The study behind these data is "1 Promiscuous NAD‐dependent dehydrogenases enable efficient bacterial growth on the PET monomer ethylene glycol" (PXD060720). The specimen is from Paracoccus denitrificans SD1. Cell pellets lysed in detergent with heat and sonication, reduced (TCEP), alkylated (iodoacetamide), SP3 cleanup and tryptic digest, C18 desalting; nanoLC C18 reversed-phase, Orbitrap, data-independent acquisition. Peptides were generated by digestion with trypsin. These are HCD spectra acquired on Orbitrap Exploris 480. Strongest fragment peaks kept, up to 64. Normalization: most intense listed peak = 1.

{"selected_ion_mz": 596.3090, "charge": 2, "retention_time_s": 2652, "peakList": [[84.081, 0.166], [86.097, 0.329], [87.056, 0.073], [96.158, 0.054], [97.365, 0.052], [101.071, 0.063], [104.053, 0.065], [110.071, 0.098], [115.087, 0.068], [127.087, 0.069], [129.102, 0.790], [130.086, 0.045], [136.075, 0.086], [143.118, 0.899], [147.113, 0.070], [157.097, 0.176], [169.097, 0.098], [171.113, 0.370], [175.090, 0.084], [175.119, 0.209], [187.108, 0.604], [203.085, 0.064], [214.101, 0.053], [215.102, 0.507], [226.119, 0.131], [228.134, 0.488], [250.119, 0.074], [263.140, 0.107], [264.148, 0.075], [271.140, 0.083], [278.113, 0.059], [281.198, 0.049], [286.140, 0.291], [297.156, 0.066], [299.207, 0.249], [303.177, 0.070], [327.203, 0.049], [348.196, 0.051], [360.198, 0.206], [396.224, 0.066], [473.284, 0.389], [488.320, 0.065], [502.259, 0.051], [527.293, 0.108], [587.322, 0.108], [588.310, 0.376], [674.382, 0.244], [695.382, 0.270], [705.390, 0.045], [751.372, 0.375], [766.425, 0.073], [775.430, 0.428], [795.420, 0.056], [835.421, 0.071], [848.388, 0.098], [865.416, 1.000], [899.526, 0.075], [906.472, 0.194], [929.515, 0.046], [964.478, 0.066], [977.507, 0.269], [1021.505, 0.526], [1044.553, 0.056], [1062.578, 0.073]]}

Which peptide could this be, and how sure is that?
1) DVAMTGEVTLR (highly likely)

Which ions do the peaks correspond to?
mz,ion
175.119,y1
488.320,y4
674.382,y6
775.430,y7
906.472,y8
977.507,y9
215.102,b2
286.140,b3
187.108,a2
86.097,imm L/I
104.053,imm M
Likely interfering peptide: VSEPPLTAPQAPAPTGPR, 3+, precursor 595.99. Ions: y5 527.293, y7 695.382, y8 766.425, b8 795.420